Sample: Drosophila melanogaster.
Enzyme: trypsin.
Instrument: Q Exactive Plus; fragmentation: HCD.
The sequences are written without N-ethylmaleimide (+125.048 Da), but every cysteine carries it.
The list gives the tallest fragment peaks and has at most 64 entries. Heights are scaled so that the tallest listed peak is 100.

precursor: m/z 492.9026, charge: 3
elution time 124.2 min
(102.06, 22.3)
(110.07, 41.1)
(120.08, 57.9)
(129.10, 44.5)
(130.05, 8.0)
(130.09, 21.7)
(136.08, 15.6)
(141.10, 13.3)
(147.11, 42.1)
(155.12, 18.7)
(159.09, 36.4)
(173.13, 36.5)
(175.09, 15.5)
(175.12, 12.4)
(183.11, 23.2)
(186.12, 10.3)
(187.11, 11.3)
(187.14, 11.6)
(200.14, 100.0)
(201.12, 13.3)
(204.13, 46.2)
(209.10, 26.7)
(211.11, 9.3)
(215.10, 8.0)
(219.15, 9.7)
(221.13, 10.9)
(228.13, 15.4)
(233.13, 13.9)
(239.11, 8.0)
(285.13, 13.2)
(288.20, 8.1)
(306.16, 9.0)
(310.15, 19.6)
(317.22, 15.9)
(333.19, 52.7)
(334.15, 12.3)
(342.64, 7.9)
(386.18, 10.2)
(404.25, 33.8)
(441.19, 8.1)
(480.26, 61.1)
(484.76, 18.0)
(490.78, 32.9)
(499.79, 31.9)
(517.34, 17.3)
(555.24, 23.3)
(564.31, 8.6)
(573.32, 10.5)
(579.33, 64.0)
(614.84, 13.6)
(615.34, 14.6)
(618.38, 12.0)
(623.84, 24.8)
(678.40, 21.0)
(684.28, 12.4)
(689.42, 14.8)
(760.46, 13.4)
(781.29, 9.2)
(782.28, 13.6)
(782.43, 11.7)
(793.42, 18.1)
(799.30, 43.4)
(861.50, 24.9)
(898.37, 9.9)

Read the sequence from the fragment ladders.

The 3+ precursor at m/z 492.9026 corresponds to a neutral mass of 1475.686 Da.

y ladder from the C-terminus, baseline water + proton = 19.018:
y1 147.11: +128.09 = K
y2 333.19: +186.08 = W
y3 480.26: +147.07 = F
y4 579.33: +99.07 = V
y5 678.40: +99.07 = V
y6 793.42: +115.02 = D
How far from the last y ion to MH+? 683.27 = an unresolved gap

b ions in order from the N-terminus, measured from a proton (1.007):
b2 209.10: +208.09 = a mass that would fit A + H
b3 310.15: +101.05 = T
b4 441.19: +131.04 = M
b5 555.24: +114.05 = N
b6 684.28: +129.04 = E
b7 799.30: +115.02 = D
b8 898.37: +99.07 = V

These steps get as far as <208.09>TMNEDVVFWK, leaving the gaps open.

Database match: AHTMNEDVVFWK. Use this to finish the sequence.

208.09 = AH (calculated 208.096)
Calculated mass 1475.687 Da; observed 1475.686 Da.

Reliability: 99%
Peak labels: 147.11 [y1], 333.19 [y2], 480.26 [y3], 579.33 [y4], 678.40 [y5], 793.42 [y6], 209.10 [b2], 310.15 [b3], 441.19 [b4], 555.24 [b5], 684.28 [b6], 342.64 [b6++], 799.30 [b7], 898.37 [b8], 129.10 [y1-H2O], 130.09 [y1-NH3], 781.29 [b7-H2O], 782.28 [b7-NH3], 187.11 [int(DV-CO)], 215.10 [int(DV)], 239.11 [int(HT)], 306.16 [int(FW-CO)], 334.15 [int(FW)], 102.06 [imm(E)], 110.07 [imm(H)], 120.08 [imm(F)], 159.09 [imm(W)]
Further peaks fit a co-eluting peptide: NLTFHTAATLSIGK [z=3] - 204.13 [y2], 228.13 [b2], 317.22 [y3], 404.25 [y4], 517.34 [y5], 618.38 [y6], 689.42 [y7], 760.46 [y8], 861.50 [y9]